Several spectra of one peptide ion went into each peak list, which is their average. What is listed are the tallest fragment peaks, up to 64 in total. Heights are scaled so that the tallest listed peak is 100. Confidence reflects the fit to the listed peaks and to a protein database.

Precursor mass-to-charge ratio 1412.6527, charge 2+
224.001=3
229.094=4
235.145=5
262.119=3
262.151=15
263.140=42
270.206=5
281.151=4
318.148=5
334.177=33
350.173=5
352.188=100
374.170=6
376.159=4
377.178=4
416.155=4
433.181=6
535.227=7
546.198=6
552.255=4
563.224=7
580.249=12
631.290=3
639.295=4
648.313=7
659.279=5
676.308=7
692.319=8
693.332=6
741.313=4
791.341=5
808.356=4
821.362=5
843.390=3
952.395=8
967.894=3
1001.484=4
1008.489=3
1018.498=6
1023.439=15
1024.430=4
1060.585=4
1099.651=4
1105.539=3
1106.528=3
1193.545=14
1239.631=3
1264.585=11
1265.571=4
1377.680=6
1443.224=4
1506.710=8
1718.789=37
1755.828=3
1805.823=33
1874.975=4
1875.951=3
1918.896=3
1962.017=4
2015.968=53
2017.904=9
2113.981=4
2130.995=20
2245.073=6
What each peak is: int FN at 262.119, y2 at 262.151, y3 at 377.178, b4-H2O at 416.155, b5-H2O at 563.224, int PISPDE at 639.295, b6-H2O at 676.308, y6 at 692.319, y6 M+1 at 693.332, b7-H2O at 791.341, y7 at 821.362, y8 at 952.395, b9-H2O at 1001.484, y19++ at 1008.489, y9 at 1023.439, y9 M+1 at 1024.430, b10 at 1106.528, y11 at 1193.545, y12 at 1264.585, y12 M+1 at 1265.571, y13 at 1377.680, y14 at 1506.710, y16 at 1718.789, y17 at 1805.823, y18 at 1918.896, y19 at 2015.968, y20-NH3 at 2113.981, y20 at 2130.995
Potential peptides:
1) GFNN(deam)FIDPISPDELAGLAMESEVDSR | 65%
2) GFN(deam)NFIDPISPDELAGLAMESEVDSR | 35%
The doubt is over which residue is modified.
Source protein: Ribosomal protein uL16 3-hydroxylase (roxA, P27431)
Position in protein: 27-52
Species: Escherichia coli

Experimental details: Sample source (organism): Escherichia coli. Fragmentation type: HCD.